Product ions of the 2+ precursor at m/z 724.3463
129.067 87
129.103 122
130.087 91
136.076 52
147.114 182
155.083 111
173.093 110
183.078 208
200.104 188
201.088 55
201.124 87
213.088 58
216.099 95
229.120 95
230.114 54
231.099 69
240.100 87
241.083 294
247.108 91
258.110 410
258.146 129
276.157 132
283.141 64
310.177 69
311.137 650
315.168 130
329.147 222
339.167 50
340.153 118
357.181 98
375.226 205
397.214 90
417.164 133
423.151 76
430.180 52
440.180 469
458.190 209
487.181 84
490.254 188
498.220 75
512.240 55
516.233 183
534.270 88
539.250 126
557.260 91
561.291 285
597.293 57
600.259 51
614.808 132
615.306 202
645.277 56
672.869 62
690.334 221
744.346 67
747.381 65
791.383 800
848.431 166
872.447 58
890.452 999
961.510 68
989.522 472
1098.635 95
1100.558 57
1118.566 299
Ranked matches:
1. (+27.99)-ETNNLTNVHSYK (prob. 0.30)
2. ET(+27.99)NNLTNVHSYK (prob. 0.10)
Too few site-determining ions to place the modification firmly.
Observed mass: 1446.678 Da
Explained peaks (top candidate):
147.11: y1
310.18: y2
397.21: y3
534.27: y4
747.38: y6
848.43: y7
961.51: y8
487.18: b4
600.26: b5
129.10: y1-H2O
130.09: y1-NH3
241.08: b2-H2O
231.10: a2
136.08: immonium Y

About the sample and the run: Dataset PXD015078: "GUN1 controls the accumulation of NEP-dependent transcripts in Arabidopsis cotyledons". This one is from Arabidopsis thaliana. Conditions of this sample: strain: Col-0; genotype: wild type; material: seedlings (cotyledons); treatment: lincomycin; time: 6 days after sowing; extract: soluble protein fraction. The protease here was trypsin. Spectra from Q Exactive.